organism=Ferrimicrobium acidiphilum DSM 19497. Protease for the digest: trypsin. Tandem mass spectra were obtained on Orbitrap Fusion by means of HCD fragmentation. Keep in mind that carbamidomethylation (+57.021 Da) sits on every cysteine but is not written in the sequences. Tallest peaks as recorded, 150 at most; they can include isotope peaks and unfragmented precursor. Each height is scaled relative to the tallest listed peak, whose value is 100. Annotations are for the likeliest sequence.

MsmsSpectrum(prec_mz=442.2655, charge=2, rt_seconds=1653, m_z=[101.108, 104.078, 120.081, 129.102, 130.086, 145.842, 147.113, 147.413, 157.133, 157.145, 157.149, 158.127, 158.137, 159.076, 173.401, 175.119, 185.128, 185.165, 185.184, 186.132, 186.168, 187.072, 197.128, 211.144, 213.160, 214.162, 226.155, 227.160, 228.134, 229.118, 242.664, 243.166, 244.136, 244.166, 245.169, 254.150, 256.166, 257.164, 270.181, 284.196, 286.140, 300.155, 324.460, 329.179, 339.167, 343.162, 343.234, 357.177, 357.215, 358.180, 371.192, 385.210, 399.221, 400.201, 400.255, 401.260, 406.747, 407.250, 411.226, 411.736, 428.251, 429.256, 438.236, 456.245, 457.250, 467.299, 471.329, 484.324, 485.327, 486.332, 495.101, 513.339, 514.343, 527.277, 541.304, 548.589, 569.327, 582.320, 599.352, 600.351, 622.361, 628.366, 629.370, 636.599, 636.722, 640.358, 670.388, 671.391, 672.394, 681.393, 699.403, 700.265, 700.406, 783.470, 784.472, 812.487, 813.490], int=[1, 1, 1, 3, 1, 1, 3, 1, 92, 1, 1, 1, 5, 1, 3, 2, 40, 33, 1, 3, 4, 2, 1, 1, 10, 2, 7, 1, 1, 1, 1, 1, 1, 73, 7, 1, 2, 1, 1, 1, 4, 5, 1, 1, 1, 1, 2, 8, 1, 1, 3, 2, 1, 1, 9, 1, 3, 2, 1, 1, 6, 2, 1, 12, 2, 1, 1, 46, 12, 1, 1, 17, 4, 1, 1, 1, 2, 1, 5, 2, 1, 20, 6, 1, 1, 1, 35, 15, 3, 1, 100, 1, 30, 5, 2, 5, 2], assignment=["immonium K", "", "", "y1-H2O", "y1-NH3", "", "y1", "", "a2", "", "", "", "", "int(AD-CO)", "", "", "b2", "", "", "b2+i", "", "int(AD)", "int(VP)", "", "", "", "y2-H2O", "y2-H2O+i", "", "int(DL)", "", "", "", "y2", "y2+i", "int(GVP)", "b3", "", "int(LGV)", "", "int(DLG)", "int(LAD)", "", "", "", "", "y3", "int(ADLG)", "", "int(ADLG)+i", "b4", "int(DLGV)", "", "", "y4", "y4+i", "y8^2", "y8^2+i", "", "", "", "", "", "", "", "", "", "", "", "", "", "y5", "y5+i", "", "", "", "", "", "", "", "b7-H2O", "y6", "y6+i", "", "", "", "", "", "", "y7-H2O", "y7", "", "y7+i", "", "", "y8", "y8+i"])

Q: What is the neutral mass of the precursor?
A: 882.516 Da, i.e. (m/z − 1.00728) × 2.

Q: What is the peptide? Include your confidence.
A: ALADLGVPK (confident)
Another precursor seems to contribute: VIADPLVR [z=2] - y1 = 175.119, b2 = 213.160, b3 = 284.196, b4 = 399.221, y4 = 484.324, y5 = 599.352, y6 = 670.388, y7 = 783.470